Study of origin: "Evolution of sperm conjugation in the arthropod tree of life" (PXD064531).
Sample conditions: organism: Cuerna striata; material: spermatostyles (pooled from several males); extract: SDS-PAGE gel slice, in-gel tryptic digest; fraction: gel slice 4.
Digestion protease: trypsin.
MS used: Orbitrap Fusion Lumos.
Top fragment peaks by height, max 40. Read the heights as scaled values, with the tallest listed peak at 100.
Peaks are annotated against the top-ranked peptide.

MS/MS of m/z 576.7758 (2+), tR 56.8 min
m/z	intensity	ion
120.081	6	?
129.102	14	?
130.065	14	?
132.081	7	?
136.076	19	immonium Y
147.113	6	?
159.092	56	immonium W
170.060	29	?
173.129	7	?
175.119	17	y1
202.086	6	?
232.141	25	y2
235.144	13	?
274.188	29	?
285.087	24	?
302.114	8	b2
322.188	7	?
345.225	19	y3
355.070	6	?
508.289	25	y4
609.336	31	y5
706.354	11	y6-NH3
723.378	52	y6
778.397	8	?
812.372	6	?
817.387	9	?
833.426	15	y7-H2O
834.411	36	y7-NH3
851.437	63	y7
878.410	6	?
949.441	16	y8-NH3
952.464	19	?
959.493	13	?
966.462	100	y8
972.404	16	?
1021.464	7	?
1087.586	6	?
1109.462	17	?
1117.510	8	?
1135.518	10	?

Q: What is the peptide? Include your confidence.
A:
  WDQNTYIGR (prob. 99%)

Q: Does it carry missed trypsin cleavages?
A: Zero missed sites.

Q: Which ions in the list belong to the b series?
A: b2.

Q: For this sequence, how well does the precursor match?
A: theoretical_mz=576.7753; error=+0.9 ppm.